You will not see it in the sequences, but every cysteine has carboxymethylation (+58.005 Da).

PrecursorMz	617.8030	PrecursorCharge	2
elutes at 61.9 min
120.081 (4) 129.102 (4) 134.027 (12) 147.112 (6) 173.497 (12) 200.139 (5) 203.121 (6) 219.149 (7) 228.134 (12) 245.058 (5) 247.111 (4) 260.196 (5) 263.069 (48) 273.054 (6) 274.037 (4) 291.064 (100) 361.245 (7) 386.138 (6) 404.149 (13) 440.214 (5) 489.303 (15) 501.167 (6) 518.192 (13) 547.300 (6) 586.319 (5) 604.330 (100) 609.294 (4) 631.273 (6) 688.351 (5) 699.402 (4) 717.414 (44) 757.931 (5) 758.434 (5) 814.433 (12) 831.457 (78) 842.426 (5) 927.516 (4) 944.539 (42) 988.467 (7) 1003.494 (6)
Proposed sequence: CELNSAPTTLK
Estimated confidence: 75%
Could also be: none
Fragment annotation: y1-H2O at 129.10; a1 at 134.03; y1 at 147.11; internal LN-CO at 200.14; internal LN at 228.13; y2 at 260.20; a2 at 263.07; b2-H2O at 273.05; b2 at 291.06; y3 at 361.25; b3-H2O at 386.14; b3 at 404.15; b4-NH3 at 501.17; b4 at 518.19; precursor-NH3++ at 609.29; y7-H2O at 699.40; y7 at 717.41; y8-NH3 at 814.43; y8 at 831.46; y9-NH3 at 927.52; y9 at 944.54

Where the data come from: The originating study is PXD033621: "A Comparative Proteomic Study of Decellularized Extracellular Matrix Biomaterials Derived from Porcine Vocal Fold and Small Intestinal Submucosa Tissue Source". Source organism: Sus scrofa. Conditions of this sample: material: vocal fold; treatment: decellularized. For digestion, trypsin was used. Note that the instrument was Orbitrap Fusion.